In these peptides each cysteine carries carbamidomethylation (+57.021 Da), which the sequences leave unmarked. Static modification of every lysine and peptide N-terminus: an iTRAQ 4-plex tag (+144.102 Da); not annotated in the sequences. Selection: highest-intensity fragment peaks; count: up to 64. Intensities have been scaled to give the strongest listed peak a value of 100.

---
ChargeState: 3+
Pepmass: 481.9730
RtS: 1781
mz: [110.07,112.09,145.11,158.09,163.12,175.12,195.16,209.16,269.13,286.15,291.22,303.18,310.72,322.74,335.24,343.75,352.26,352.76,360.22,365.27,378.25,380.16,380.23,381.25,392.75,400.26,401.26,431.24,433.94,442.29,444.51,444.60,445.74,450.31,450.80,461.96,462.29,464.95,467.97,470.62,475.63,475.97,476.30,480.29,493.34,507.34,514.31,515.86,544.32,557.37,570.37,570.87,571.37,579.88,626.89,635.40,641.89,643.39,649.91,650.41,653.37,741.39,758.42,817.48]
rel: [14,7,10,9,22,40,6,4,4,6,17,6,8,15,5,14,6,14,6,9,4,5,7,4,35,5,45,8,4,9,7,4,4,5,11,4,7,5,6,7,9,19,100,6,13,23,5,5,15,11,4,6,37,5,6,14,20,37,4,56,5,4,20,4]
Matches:
  KLRDVLQQR (0.99)
Molecular formula: C57[13C]6H114N20[15N]2O16
Precursor error: +3.2 ppm
Bonds covered: 7 of 8
Protein: Heat shock protein 75 kDa, mitochondrial (TRAP1, Q12931)
Residues: 413-421
Precursor neutral mass: 1442.897 Da
Peak annotations:
m/z 175.12: y1
m/z 303.18: y2
m/z 431.24: y3
m/z 544.32: y4
m/z 643.39: y5
m/z 758.42: y6
m/z 514.31: y8++
m/z 209.16: b1++
m/z 343.75: b3++
m/z 401.26: b4++
m/z 450.80: b5++
m/z 507.34: b6++
m/z 571.37: b7++
m/z 635.40: b8++
m/z 158.09: y1-NH3
m/z 286.15: y2-NH3
m/z 741.39: y6-NH3
m/z 335.24: b3-NH3++
m/z 392.75: b4-NH3++
m/z 442.29: b5-NH3++
m/z 626.89: b8-NH3++
m/z 475.97: precursor-H2O+++
m/z 476.30: precursor-NH3+++
m/z 112.09: Imm-R-NH3
m/z 145.11: cleaved tag

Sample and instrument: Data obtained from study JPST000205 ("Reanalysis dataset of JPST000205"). The sample was obtained from Homo sapiens. Sample conditions: strain: HCT116; material: cells; health: colorectal cancer; itraq mix: metastatic clone (116, 117) vs non-metastatic parent clone (114, 115). Digestion was done with trypsin. Instrument = LTQ Orbitrap Velos.